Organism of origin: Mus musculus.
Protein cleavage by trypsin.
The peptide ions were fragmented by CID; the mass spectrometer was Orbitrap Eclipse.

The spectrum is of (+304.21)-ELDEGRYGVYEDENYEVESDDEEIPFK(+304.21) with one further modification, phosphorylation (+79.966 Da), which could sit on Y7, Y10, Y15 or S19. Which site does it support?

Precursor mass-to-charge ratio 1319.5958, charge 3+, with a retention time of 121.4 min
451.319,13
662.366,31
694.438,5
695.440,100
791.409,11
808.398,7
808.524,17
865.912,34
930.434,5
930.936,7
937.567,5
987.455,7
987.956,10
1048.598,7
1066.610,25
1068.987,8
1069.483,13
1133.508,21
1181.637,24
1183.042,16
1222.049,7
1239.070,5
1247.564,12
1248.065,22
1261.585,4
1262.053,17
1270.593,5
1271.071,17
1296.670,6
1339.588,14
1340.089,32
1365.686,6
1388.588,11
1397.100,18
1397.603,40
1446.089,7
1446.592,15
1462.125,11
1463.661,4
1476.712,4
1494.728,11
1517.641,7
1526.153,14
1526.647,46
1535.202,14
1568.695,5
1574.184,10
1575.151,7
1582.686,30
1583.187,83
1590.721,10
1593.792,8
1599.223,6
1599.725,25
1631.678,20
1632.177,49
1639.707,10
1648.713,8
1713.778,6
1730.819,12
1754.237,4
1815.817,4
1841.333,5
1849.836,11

Putting the modification on S19 matches b16^2+ at 1133.508, b17^2+ at 1183.042 and b18^2+ at 1247.564; putting it on Y15 does not. Compatible with b12^2+ at 865.912, b16^2+ at 1133.508 and b17^2+ at 1183.042: S19. Not compatible: Y10. ion(s): b12^2+ at 865.912, b16^2+ at 1133.508 and b17^2+ at 1183.042 | fits: S19 | does not fit: Y7. Modification site S19, peptide (+304.21)-ELDEGRYGVYEDENYEVES(+79.97)DDEEIPFK(+304.21).

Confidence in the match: 99%
Peak identities: 451.319 y1, 695.440 y3, 808.524 y4, 937.567 y5, 1066.610 y6, 1181.637 y7, 1296.670 y8, 1463.661 y9, 662.366 b3, 791.409 b4, 808.398 b11^2+, 1730.819 b12, 865.912 b12^2+, 930.434 b13^2+, 987.455 b14^2+, 1068.987 b15^2+, 1133.508 b16^2+, 1183.042 b17^2+, 1247.564 b18^2+, 1388.588 b20^2+, 1446.089 b21^2+, 1631.678 b24^2+, 1048.598 y6-18, 1365.686 y9-98, 1494.728 y10-98, 1593.792 y11-98, 1599.223 y24-98^2+, 1639.707 y24-17^2+, 1713.778 b12-17, 1339.588 b20-98^2+, 1397.100 b21-98^2+, 1526.153 b23-98^2+, 1582.686 b24-98^2+, 930.936 b13^2+ iso1, 987.956 b14^2+ iso1, 1069.483 b15^2+ iso1, 1248.065 b18^2+ iso1, 1340.089 b20-98^2+ iso1, 1397.603 b21-98^2+ iso1, 1446.592 b21^2+ iso1, 1526.647 b23-98^2+ iso1, 1583.187 b24-98^2+ iso1, 1632.177 b24^2+ iso1